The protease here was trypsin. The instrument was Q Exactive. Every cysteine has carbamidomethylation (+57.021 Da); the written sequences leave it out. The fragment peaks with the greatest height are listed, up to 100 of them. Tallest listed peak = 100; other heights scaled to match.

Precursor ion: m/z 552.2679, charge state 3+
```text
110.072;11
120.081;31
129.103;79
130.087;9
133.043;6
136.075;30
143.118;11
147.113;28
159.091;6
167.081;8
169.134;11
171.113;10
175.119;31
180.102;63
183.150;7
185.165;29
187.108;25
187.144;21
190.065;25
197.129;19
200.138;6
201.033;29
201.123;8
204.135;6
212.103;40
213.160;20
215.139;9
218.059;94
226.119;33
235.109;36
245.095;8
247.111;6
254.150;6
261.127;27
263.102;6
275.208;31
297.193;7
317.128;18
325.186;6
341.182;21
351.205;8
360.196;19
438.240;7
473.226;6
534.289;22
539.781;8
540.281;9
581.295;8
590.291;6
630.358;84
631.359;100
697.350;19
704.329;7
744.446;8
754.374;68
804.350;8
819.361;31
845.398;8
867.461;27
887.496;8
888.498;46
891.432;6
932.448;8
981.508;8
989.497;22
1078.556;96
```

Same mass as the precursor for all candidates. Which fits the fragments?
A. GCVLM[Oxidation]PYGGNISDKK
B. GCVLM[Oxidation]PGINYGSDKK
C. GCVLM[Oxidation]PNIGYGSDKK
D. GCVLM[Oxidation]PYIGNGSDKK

GCVLM[Oxidation]PNIGYGSDKK, choice C. The counts of b and y ions that match are 7 for A, 9 for B, 11 for C and 8 for D.

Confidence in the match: 99%
Fragment annotation:
147.11 → y1
275.21 → y2
534.29 → y5
697.35 → y6
754.37 → y7
867.46 → y8
981.51 → y9
1078.56 → y10
539.78 → y10++
218.06 → b2
317.13 → b3
129.10 → y1-H2O
130.09 → y1-NH3
187.11 → y3-NH3++
190.07 → a2
325.19 → PNI internal
360.20 → VLM[Oxidation] internal
133.04 → Imm-C(cam)
136.08 → Imm-Y
540.28 → y10++ isotope